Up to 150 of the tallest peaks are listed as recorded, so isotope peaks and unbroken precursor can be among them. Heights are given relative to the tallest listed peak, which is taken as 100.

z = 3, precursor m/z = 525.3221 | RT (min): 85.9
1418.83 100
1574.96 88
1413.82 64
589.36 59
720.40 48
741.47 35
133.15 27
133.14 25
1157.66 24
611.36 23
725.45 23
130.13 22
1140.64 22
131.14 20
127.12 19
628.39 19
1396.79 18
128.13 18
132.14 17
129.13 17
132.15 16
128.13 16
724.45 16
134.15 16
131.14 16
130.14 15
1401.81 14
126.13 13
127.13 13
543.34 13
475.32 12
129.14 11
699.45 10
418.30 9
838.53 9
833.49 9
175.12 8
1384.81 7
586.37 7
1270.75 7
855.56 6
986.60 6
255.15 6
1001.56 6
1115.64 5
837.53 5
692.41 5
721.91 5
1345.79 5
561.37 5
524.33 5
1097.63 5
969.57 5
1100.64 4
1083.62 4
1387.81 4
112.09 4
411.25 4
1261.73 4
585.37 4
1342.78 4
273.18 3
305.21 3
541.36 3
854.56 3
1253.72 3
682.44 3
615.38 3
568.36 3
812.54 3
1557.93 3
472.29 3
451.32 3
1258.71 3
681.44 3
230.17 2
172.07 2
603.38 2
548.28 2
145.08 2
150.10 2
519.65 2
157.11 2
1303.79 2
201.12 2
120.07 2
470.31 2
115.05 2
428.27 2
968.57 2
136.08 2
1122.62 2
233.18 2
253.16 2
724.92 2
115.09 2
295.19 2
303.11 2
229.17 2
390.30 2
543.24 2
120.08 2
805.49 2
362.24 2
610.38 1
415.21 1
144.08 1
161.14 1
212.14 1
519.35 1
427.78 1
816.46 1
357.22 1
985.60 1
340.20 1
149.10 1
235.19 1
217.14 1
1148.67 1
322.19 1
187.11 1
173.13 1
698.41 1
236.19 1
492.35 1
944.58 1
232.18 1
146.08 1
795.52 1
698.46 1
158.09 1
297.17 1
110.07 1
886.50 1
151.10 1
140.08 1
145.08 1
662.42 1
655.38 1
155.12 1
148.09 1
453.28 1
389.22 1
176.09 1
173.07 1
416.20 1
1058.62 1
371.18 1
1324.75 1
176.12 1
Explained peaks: y1 at 175.12, y3 at 428.27, y4 at 541.36, y5 at 628.39, y6 at 741.47, y7 at 854.56, y7(2+) at 427.78, y8 at 985.60, b1 at 418.30, b2 at 475.32, b3 at 589.36, b4 at 720.40, b5 at 833.49, y1-H2O at 157.11, y1-NH3 at 158.09, y2-NH3 at 255.15, y3-NH3 at 411.25, y5-H2O at 610.38, y5-NH3 at 611.36, y6-NH3 at 724.45, y6-H2O(2+) at 362.24, y7-NH3 at 837.53, y8-NH3 at 968.57, b5-NH3 at 816.46, a1 at 390.30, a3 at 561.37, a4 at 692.41, a5 at 805.49, internal-GNM at 303.11, internal-SLR at 357.22, internal-GNMI at 416.20, internal-LSLR at 470.31, imm R-NH3 at 112.09, whole tag at 305.21, reporter at 126.13, reporter at 127.12, reporter at 127.13, reporter at 128.13, reporter at 128.13, reporter at 129.13, reporter at 129.14, reporter at 130.13, reporter at 130.14, reporter at 131.14, reporter at 131.14, reporter at 132.14, reporter at 132.15, reporter at 133.14, reporter at 133.15, reporter at 134.15, y1 isotope at 176.12
Leading candidate: [TMTpro]-LGNMILSLRPR [very high]
Mods: a TMTpro tag on the N-terminus
Chemical formula: C63[13C]7H125N19[15N]2O17S
Precursor error: -0.9 ppm
Intensity explained: 49%
Cleavages seen: 9 of 10
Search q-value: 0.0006
From protein: Ganglioside-induced differentiation-associated protein 1 (Gdap1, D4A5X7)
Organism: Rattus norvegicus
Precursor neutral mass: 1572.944 Da
Stretches of unproven order: R9-P10

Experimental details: The sample was obtained from Rattus norvegicus. Sample conditions: material: hippocampus; time: young adult (8 weeks old at start); tmt mix: ethanol gavage and water gavage rats; fraction: 7. Digested with trypsin. The instrument was Q Exactive HF.